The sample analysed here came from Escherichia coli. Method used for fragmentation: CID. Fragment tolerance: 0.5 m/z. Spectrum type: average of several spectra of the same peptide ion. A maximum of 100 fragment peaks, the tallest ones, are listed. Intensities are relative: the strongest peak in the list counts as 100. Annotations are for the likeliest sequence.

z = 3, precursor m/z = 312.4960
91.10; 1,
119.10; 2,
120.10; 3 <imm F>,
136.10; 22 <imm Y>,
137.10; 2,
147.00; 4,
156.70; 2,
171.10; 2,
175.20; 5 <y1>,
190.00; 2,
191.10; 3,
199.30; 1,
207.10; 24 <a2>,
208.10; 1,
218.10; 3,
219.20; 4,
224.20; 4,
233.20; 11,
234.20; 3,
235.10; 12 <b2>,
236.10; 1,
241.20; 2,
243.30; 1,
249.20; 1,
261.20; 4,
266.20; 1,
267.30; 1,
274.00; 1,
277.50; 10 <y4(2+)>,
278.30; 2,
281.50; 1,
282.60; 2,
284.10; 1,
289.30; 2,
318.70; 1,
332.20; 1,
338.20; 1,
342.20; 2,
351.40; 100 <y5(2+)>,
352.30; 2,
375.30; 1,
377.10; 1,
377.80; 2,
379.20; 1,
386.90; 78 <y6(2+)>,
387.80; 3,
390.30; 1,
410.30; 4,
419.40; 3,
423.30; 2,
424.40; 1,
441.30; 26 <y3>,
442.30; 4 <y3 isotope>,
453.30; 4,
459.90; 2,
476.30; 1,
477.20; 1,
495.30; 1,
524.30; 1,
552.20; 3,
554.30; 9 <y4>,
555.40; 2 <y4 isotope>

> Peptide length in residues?
A total of 7 residues.

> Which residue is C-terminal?
That is arginine (R).

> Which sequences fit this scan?
YAFIEHR
Estimated confidence: 0.99